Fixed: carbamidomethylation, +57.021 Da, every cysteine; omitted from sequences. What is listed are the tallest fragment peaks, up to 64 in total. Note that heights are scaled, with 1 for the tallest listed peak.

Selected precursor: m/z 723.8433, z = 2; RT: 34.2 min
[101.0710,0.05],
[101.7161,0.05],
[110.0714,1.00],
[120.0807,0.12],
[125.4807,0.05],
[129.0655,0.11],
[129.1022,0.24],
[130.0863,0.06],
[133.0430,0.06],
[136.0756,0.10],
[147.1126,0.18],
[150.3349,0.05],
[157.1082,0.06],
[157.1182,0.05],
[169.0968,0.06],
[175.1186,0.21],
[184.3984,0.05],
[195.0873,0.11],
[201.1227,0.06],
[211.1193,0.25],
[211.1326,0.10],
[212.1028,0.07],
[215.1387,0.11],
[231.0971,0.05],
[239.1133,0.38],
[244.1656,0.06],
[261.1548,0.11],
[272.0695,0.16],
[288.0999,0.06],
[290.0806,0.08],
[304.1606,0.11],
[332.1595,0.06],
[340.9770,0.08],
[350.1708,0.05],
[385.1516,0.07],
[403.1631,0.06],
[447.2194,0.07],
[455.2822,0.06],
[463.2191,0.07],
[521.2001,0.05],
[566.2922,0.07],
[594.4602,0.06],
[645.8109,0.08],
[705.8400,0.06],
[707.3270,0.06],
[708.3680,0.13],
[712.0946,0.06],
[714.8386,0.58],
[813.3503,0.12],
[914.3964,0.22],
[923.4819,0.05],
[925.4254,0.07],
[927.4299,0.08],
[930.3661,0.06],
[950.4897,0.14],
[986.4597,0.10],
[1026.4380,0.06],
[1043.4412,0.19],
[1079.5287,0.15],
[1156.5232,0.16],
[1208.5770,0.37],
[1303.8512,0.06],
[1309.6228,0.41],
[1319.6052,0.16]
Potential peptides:
  HTEEELYGIAER (prob. 90%)
Modified residues: none
Mass error: -4.6 ppm
Explained intensity: 48%
Assigned peaks: {"175.12": "y_1", "304.16": "y_2", "708.37": "y_6", "950.49": "y_8", "1079.53": "y_9", "1208.58": "y_10", "1309.62": "y_11", "239.11": "b_2", "157.11": "y_1-H2O", "211.12": "a_2", "714.84": "precursor-H2O(2+)", "231.10": "internal TE", "463.22": "internal ELYG", "110.07": "imm H", "136.08": "imm Y"}

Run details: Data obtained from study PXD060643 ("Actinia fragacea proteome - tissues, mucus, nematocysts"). This sample is of Actinia fragacea origin. Cleavage enzyme: trypsin. Instrument | Q Exactive HF.